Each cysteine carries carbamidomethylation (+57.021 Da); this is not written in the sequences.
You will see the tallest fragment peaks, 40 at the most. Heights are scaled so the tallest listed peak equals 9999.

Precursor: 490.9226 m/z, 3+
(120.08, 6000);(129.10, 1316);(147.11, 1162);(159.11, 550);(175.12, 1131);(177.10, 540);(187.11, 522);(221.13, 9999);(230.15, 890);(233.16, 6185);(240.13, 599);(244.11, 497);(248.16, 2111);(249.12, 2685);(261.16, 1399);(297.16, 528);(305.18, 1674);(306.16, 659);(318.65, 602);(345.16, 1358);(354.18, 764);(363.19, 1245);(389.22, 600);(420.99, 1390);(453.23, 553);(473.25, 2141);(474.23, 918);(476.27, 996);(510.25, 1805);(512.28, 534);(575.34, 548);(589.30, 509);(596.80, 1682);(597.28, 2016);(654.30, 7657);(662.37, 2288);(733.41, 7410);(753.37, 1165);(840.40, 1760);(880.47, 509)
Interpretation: FIQK(+114.04)SVGSGFMR 99%
Precursor mass error: +0.7 ppm
Matched intensity: 45%
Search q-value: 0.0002
Species: Phaffia rhodozyma
Precursor neutral mass: 1469.746 Da
Order not fixed by the main ion series: F1-I2
Explained peaks: 654.30: y6, 233.16: a2, 120.08: imm. F, 597.28: y5, 510.25: y4, 840.40: y8, 596.80: y10-H2O++, 261.16: b2, 753.37: y7, 175.12: y1, 306.16: y2, 318.65: y6-H2O++, 389.22: b3, 453.23: y3, 159.11: int SV-CO, 187.11: int SV

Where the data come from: Species sampled: Phaffia rhodozyma. Conditions of this sample: strain: CBS 6938; genotype: wild type; material: cells; time: 12 h culture; extract: K-ε-GG ubiquitin remnant peptide enrichment. The digesting enzyme was trypsin. Data were collected with HCD fragmentation on Q Exactive HF-X.